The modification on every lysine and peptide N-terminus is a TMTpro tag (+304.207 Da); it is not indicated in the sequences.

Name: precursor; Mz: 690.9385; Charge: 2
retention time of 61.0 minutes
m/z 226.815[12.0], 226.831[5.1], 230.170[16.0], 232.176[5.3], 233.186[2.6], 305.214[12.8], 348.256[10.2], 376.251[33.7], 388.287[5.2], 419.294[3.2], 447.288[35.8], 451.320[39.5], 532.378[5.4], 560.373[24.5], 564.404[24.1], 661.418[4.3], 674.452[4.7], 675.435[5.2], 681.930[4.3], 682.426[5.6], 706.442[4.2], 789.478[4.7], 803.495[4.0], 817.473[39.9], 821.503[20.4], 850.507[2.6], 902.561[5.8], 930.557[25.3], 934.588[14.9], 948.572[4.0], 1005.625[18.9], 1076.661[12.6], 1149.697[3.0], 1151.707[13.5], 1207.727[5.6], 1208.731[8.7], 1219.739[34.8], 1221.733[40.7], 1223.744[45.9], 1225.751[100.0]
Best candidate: AALEQLK
Chance of being right: 0.95
Intensity explained: 51%
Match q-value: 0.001
Measured neutral mass: 1379.862 Da
Order not fixed by the main ion series: E4-Q5
Annotation: 451.320 -> y1; 564.404 -> y2; 821.503 -> y4; 934.588 -> y5; 1005.625 -> y6; 376.251 -> b1; 447.288 -> b2; 560.373 -> b3; 817.473 -> b5; 930.557 -> b6; 674.452 -> y3-H2O; 675.435 -> y3-NH3; 803.495 -> y4-H2O; 348.256 -> a1; 419.294 -> a2; 532.378 -> a3; 789.478 -> a5; 902.561 -> a6; 681.930 -> precursor-H2O++; 682.426 -> precursor-NH3++; 305.214 -> cleaved tag

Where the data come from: Digestion: trypsin. The instrument used was Orbitrap Fusion Lumos.